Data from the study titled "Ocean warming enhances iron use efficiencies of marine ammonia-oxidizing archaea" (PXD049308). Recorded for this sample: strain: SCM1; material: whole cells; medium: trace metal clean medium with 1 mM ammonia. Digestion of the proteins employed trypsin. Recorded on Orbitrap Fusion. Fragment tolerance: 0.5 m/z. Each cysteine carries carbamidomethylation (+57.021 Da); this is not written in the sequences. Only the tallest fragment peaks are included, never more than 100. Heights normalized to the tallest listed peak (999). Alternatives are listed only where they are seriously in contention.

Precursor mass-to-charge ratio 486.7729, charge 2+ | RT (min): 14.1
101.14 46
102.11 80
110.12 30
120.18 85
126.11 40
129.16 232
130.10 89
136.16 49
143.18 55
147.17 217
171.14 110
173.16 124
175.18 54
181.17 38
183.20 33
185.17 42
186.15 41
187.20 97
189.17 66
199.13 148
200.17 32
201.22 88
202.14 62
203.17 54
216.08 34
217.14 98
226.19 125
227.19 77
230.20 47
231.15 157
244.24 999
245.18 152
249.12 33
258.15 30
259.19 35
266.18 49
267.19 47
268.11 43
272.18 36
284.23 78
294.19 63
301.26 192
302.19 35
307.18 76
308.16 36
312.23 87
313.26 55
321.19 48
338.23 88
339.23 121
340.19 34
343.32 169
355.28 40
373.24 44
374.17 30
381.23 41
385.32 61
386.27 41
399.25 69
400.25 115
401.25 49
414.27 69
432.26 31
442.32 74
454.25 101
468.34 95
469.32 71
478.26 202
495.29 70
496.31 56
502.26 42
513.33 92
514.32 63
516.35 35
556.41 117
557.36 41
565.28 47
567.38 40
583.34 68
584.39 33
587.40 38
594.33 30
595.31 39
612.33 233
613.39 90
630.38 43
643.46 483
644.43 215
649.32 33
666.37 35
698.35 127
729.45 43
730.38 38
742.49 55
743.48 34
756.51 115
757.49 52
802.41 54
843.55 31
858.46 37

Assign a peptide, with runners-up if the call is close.
ESISNVVPK [99%]

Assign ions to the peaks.
102.11 → a1
129.16 → y1-18
147.17 → y1
189.17 → a2
199.13 → b2-18
217.14 → b2
226.19 → y2-18
244.24 → y2
312.23 → b3-18
343.32 → y3
399.25 → b4-18
442.32 → y4
513.33 → b5-18
556.41 → y5
557.36 → y5 13C
612.33 → b6-18
613.39 → b6-18 13C
630.38 → b6
643.46 → y6
644.43 → y6 13C
729.45 → b7
756.51 → y7
757.49 → y7 13C
843.55 → y8

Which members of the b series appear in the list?
b2, b6 and b7.

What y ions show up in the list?
y1, y2, y3, y4, y5, y6, y7 and y8.

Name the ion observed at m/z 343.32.
Ion: y3. m/z: 343.32. Corresponds to the last 3 residues (VPK), charge 1+.

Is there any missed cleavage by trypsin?
No site was missed.